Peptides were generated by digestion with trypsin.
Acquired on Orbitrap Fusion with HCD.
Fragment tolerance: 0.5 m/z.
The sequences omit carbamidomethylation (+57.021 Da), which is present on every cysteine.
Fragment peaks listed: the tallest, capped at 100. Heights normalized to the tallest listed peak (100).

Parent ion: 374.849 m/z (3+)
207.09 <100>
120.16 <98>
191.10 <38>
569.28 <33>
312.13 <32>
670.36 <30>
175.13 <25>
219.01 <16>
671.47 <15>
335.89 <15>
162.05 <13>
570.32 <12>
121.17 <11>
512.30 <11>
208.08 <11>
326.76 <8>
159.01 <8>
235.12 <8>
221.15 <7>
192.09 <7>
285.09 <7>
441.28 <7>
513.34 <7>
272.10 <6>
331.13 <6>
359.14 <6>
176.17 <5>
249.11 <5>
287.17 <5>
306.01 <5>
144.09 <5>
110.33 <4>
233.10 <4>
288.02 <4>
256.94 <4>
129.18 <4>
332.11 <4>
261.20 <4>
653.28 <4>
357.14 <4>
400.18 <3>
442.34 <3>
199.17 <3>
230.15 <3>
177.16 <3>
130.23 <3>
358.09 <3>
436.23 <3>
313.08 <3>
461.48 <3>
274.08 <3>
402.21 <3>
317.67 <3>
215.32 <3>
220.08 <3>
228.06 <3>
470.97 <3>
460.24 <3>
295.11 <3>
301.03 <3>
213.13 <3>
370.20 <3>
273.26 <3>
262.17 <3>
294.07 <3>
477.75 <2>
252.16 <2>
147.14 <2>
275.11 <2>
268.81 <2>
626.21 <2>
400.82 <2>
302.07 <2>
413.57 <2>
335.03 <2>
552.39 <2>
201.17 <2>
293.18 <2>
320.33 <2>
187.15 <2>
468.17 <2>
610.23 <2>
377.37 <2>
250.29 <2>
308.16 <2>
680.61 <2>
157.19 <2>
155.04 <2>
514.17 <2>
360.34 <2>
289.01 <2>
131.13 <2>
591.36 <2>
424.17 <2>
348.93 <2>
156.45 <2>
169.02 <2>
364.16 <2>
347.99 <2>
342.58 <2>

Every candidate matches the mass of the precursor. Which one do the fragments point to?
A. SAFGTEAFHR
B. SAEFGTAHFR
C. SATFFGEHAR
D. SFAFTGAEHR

Answer: D

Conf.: secure
Annotation:
120.16  F immonium
175.13  y1
207.09  a2
235.12  b2
312.13  y2
326.76  y6-H2O++
335.89  y6++
441.28  y3
512.30  y4
569.28  y5
570.32  y5 isotope
670.36  y6
671.47  y6 isotope